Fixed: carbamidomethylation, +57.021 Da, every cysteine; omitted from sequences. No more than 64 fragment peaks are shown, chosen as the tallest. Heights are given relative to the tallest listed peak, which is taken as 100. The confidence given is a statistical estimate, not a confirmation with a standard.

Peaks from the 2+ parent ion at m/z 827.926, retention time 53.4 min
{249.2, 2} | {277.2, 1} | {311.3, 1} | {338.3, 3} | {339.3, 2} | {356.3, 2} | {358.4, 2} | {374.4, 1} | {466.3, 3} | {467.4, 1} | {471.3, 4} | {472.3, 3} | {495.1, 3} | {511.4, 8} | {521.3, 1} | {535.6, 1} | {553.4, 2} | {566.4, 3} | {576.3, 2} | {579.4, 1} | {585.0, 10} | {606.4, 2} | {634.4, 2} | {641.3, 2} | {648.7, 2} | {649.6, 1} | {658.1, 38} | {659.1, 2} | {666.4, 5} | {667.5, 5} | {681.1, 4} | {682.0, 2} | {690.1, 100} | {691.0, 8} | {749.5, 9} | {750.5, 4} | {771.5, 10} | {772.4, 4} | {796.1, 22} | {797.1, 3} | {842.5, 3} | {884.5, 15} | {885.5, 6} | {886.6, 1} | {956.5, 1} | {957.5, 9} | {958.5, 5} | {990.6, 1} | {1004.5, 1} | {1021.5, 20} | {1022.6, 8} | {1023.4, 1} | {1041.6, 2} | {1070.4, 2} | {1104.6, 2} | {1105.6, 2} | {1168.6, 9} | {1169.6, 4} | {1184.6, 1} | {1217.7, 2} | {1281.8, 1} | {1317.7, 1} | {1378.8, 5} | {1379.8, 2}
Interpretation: IYPLFHAM[+15.9949]SLQYR (0.99)
Elemental formula: C78H115N19O19S; Share of listed intensity explained: 58%; Bonds covered: 9 of 12; Protein: Thioredoxin domain-containing protein 8 (TXNDC8, A0A8D0J108); Protein's organism: Sus scrofa; Measured neutral mass: 1653.837 Da; Order not fixed by the main ion series: I1-Y2, S9-L10, Y12-R13
Interpreted peaks:
249.2	a2
338.3	y2
466.3	y3
511.4	y8++
585.0	y9++
606.4	a5
634.4	b5
641.3	y10++
666.4	y5
681.1	y11-H2O++
690.1	y11++
771.5	b6 or y12++
842.5	b7
884.5	y7
885.5	y7 13C
1021.5	y8
1022.6	y8 13C
1168.6	y9
1169.6	y9 13C
1317.7	b11
1378.8	y11
1379.8	y11 13C

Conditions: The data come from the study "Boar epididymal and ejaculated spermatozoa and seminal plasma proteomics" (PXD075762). Source organism: Sus scrofa domesticus. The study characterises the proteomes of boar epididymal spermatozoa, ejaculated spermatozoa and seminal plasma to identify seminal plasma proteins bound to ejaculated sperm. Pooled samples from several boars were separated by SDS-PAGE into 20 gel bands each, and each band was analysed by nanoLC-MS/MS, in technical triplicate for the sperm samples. Experimental condition: strain: Pietrain; material: epididymal spermatozoa; health: mature fertile; fraction: gel band 18; extract: SDS extraction, SDS-PAGE in-gel tryptic digest. enzyme=trypsin. For these measurements the instrument was LTQ Orbitrap Velos and fragmentation was done by CID. Expect fragment mass errors of up to 0.5 m/z.